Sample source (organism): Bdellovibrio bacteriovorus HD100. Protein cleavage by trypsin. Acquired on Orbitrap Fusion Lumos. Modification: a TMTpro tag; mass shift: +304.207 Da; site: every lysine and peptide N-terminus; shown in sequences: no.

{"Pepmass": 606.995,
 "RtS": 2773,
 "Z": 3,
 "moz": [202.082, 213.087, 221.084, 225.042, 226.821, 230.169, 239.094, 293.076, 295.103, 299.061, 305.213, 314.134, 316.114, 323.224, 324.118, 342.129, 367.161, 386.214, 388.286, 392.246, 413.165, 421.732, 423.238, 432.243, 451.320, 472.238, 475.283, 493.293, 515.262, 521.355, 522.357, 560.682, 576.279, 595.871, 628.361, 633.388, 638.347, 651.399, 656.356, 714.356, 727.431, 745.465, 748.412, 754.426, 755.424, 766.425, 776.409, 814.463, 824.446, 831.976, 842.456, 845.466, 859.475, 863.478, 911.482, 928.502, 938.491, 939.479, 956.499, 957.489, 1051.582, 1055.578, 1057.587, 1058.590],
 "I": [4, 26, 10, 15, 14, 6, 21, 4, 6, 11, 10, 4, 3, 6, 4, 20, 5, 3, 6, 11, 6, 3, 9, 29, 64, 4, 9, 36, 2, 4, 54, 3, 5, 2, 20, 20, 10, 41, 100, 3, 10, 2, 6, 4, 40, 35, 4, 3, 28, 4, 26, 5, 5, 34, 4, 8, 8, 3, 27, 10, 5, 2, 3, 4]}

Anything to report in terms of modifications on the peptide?
No modification to report.

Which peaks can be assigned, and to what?
451.320: y1 +K
522.357: y2 +A
651.399: y3 +E
766.425: y4 +D
863.478: y5 +P
432.243: y5++
392.246: b1 +S
493.293: b2 +T
656.356: b3 +Y
755.424: b4 +V
842.456: b5 +S
956.499: b6 +N
633.388: y3-H2O
748.412: y4-H2O
845.466: y5-H2O
423.238: y5-H2O++
475.283: b2-H2O
638.347: b3-H2O
824.446: b5-H2O
938.491: b6-H2O
939.479: b6-NH3
628.361: a3
727.431: a4
814.463: a5
928.502: a6
202.082: int. SN
213.087: int. PD
316.114: int. DEA
324.118: int. PDE-H2O
342.129: int. PDE
413.165: int. PDEA
305.213: whole tag

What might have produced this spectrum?
STYVSNPDEAK
Conf.: firm